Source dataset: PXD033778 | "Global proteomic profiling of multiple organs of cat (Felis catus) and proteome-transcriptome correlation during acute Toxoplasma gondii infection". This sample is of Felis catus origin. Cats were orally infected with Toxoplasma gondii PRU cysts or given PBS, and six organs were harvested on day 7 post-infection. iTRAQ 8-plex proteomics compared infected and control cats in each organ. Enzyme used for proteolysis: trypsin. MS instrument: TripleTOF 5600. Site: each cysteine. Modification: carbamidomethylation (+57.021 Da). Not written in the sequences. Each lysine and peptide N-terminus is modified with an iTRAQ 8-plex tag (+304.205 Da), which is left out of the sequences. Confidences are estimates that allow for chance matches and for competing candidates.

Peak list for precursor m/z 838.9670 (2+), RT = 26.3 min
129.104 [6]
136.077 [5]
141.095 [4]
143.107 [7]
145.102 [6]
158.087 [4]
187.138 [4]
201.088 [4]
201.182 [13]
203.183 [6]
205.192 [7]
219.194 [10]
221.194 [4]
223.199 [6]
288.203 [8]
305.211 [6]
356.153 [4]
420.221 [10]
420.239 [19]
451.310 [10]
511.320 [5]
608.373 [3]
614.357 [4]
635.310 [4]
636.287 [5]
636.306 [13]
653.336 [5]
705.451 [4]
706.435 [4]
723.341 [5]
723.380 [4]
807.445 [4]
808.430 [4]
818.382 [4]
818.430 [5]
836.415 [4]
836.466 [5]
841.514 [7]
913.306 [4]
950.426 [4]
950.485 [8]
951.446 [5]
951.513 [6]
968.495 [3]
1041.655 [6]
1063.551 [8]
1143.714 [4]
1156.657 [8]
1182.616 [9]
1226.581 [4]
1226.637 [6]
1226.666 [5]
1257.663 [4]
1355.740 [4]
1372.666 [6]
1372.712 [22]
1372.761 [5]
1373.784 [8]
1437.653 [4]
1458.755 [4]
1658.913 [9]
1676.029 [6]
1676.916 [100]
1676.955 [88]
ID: DTDSINLYK
Confidence in the match: 99%
Mods: only the fixed ones | Elemental formula: C60[13C]14H121N17[15N]2O24 | Calculated mass: 1675.9242 Da | Explained intensity: 36% | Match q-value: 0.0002 | Protein match: Importin N-terminal domain-containing protein (XPO1, A0ABI7VS72) | Location: 447-455 | Stretches of unproven order: none
Annotated peaks:
129.104 [6] [?]
136.077 [5] [imm(Y)]
141.095 [4] [?]
143.107 [7] [?]
145.102 [6] [?]
158.087 [4] [?]
187.138 [4] [?]
201.088 [4] [?]
201.182 [13] [?]
203.183 [6] [?]
205.192 [7] [?]
219.194 [10] [?]
221.194 [4] [?]
223.199 [6] [?]
288.203 [8] [?]
305.211 [6] [intact tag]
356.153 [4] [?]
420.221 [10] [?]
420.239 [19] [b1]
451.310 [10] [y1]
511.320 [5] [?]
608.373 [3] [?]
614.357 [4] [?]
635.310 [4] [?]
636.287 [5] [?]
636.306 [13] [b3]
653.336 [5] [?]
705.451 [4] [?]
706.435 [4] [?]
723.341 [5] [b4]
723.380 [4] [?]
807.445 [4] [?]
808.430 [4] [a5]
818.382 [4] [?]
818.430 [5] [b5-H2O]
836.415 [4] [b5]
836.466 [5] [?]
841.514 [7] [y4]
913.306 [4] [?]
950.426 [4] [?]
950.485 [8] [b6]
951.446 [5] [?]
951.513 [6] [?]
968.495 [3] [?]
1041.655 [6] [?]
1063.551 [8] [b7]
1143.714 [4] [?]
1156.657 [8] [y7]
1182.616 [9] [?]
1226.581 [4] [?]
1226.637 [6] [b8]
1226.666 [5] [?]
1257.663 [4] [?]
1355.740 [4] [?]
1372.666 [6] [?]
1372.712 [22] [?]
1372.761 [5] [?]
1373.784 [8] [?]
1437.653 [4] [?]
1458.755 [4] [?]
1658.913 [9] [?]
1676.029 [6] [?]
1676.916 [100] [precursor]
1676.955 [88] [?]